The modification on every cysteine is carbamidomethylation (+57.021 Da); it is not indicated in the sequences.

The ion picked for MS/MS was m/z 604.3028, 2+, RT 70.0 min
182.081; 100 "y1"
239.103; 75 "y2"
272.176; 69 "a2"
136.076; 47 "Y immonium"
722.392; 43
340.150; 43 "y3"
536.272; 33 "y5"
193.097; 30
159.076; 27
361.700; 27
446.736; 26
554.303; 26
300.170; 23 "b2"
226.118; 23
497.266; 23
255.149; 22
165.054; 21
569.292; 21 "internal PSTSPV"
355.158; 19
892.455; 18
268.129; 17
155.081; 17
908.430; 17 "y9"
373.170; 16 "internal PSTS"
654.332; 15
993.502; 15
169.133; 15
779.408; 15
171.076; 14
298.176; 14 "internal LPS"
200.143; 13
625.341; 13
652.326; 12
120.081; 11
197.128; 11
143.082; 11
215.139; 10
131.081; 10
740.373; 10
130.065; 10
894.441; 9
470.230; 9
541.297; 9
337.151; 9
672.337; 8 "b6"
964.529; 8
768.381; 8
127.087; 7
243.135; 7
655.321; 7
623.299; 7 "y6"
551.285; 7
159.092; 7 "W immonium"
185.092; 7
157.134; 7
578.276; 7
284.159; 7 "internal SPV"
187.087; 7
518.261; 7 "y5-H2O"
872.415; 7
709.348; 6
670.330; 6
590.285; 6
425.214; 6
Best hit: WLPSTSPVTGY
Match confidence: 0.99
Competing matches: n/a
Mods: none | Mass error: -0.9 ppm | Share of listed intensity explained: 43% | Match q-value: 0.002 | Organism: Rattus norvegicus | Peptide ends: one end was not made by the enzyme | Order taken from the database: W1-L2, P3-T5, P7-V8

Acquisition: The sample material stems from Rattus norvegicus. Experimental condition: material: decellularized polycaprolactone fiber reinforced biotube. Digested with trypsin. The instrument was Orbitrap Fusion, and the fragmentation method was HCD.